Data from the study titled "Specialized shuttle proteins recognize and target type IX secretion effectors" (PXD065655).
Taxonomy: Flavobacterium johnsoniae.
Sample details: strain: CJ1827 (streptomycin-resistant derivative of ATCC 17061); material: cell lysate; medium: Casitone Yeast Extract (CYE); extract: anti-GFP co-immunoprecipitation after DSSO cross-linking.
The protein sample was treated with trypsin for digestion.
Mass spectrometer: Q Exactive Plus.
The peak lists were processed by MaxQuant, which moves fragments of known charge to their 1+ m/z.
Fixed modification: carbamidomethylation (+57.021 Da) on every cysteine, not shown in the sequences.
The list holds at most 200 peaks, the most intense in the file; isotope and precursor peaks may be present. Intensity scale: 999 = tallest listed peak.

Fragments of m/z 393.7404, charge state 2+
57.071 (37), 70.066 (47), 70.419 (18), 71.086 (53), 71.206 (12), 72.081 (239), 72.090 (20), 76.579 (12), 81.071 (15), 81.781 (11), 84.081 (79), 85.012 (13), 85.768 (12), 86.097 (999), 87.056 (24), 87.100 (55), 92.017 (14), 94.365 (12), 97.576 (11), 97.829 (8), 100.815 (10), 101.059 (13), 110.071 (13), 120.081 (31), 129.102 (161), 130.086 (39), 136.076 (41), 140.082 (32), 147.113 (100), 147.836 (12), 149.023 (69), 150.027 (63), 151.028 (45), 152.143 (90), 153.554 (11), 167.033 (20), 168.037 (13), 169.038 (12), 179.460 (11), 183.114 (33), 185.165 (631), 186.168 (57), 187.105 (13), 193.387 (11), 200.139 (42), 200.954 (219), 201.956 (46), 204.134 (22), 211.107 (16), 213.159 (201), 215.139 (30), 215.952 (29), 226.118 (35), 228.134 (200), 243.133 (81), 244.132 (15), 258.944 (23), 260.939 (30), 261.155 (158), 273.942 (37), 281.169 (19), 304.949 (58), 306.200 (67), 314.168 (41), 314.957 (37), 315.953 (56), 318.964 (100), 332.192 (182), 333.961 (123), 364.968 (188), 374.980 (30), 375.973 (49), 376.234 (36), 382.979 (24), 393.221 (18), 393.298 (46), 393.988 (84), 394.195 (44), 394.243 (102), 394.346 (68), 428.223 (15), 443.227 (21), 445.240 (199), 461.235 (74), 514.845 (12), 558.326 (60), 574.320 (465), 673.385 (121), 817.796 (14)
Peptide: LVLEANK
Chance of being right: 0.95
Lower-ranked matches: none close
Backbone bonds with an ion: 6 of 6
Observed mass: 785.466 Da
Order not shown by the fragments: none
Fragment ions: 72.081 (immonium V), 84.081 (immonium K-17), 86.097 (immonium L/I), 87.056 (immonium N), 87.100 (immonium L/I M+1), 129.102 (y(1)-18), 130.086 (y(1)-17), 147.113 (y(1)), 185.165 (a(2)), 186.168 (a(2) M+1), 213.159 (b(2)), 215.139 (internal LE-28), 243.133 (internal LE), 261.155 (y(2)), 314.168 (internal LEA), 332.192 (y(3)), 443.227 (y(4)-18), 461.235 (y(4)), 574.320 (y(5)), 673.385 (y(6))